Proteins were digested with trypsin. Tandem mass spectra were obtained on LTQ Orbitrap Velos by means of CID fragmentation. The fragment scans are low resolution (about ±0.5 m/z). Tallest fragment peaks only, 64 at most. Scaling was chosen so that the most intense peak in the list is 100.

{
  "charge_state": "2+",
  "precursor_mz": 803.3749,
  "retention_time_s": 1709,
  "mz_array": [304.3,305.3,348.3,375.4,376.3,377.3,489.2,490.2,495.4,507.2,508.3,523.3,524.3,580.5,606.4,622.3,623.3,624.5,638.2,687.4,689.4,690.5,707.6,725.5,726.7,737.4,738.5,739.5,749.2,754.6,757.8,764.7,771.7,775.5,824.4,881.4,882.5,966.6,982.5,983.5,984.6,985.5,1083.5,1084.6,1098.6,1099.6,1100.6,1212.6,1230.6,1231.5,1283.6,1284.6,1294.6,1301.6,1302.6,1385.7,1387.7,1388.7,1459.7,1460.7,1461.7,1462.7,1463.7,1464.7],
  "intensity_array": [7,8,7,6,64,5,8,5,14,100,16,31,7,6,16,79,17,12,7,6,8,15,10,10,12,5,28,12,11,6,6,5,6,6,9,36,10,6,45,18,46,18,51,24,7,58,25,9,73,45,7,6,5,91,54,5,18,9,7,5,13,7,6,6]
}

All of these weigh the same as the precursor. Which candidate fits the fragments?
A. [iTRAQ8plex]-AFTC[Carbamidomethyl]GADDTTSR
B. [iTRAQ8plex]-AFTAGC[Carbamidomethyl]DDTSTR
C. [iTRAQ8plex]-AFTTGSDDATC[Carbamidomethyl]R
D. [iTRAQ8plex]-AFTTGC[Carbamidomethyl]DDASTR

C, i.e. [iTRAQ8plex]-AFTTGSDDATC[Carbamidomethyl]R.

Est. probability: 99%
Marked peaks:
| m/z | ion |
|---|---|
| 507.2 | y4 |
| 622.3 | y5 |
| 737.4 | y6 |
| 824.4 | y7 |
| 881.4 | y8 |
| 982.5 | y9 |
| 1083.5 | y10 |
| 1230.6 | y11 |
| 376.3 | b1 |
| 523.3 | b2 |
| 624.5 | b3 |
| 725.5 | b4 |
| 984.6 | b7 |
| 1099.6 | b8 |
| 1212.6 | y11-H2O |
| 606.4 | b3-H2O |
| 707.6 | b4-H2O |
| 966.6 | b7-H2O |
| 348.3 | a1 |
| 495.4 | a2 |
| 754.6 | a5 |
| 377.3 | b1 iso1 |
| 508.3 | y4 iso1 |
| 524.3 | b2 iso1 |
| 623.3 | y5 iso1 |
| 882.5 | y8 iso1 |
| 983.5 | y9 iso1 |
| 985.5 | b7 iso1 |
| 1084.6 | y10 iso1 |
| 1100.6 | b8 iso1 |
| 1231.5 | y11 iso1 |